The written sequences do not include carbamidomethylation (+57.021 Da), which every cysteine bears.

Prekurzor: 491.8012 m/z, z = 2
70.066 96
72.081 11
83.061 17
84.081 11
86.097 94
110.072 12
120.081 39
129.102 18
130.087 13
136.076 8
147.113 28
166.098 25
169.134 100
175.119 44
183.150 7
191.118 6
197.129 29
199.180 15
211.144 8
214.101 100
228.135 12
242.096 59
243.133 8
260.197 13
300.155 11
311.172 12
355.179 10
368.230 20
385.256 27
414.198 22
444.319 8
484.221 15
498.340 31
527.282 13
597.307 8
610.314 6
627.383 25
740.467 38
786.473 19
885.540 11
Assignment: PVNLDALIK (very strong)
Formula: C45H79N11O13; Backbone bonds with an ion: 7 of 8; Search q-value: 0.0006; Taxon: Caenorhabditis elegans
Ion assignments:
ion	m/z
imm P	70.066
imm V	72.081
imm K-NH3	84.081
imm L/I	86.097
y1-H2O	129.102
y1-NH3	130.087
y1	147.113
a2	169.134
b2	197.129
int(NL)	228.135
y2	260.197
int(LDA)	300.155
b3	311.172
int(NLDA)	414.198
y4	444.319
b6	610.314
y7	786.473
y8	885.540

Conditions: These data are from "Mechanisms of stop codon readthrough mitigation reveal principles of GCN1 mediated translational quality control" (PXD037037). The study's record names Caenorhabditis elegans and Homo sapiens. Proteolysis: trypsin. Instrument = Q Exactive HF; fragmentation = HCD.